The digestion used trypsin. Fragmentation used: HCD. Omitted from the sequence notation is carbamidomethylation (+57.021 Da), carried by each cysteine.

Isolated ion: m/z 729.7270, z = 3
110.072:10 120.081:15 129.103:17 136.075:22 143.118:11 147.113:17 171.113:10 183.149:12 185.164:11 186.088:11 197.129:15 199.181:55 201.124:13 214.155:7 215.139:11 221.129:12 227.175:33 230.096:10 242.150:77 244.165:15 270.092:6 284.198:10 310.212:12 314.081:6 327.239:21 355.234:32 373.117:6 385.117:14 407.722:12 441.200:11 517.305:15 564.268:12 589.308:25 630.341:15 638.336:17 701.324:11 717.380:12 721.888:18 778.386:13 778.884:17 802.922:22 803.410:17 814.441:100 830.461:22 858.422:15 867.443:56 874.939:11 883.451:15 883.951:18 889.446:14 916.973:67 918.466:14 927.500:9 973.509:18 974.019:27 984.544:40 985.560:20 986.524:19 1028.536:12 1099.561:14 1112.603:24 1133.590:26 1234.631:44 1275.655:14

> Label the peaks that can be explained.
129.10 y1-18 | 136.08 Imm-Y | 143.12 internal GL-28 | 147.11 y1 | 171.11 internal GL | 186.09 internal QG | 197.13 internal TL-18 | 199.18 internal LL-28 | 214.16 a3 | 215.14 internal TL | 227.18 internal LL | 242.15 b3 | 284.20 internal GLL | 327.24 a4 | 355.23 b4 | 407.72 y7^2 | 517.31 y4 | 638.34 y11^2 | 717.38 y6 | 802.92 y14^2 | 814.44 y7 | 858.42 y15-18^2 | 867.44 y15^2 | 916.97 y16^2 | 973.51 y17^2 | 974.02 y17^2 M+1 | 984.54 y9 | 1112.60 y10 | 1275.66 y11

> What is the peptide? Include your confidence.
AGLLVEDTLYQGLPAEVRDK (near certain, 99%)

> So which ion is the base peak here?
The peak at m/z 814.441 is y7: the last 7 residues (PAEVRDK), charge 1+.

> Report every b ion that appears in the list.
b3 and b4.

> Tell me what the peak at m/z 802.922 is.
Ion y14^2 is the peak at m/z 802.922: the last 14 residues (DTLYQGLPAEVRDK), charge 2+.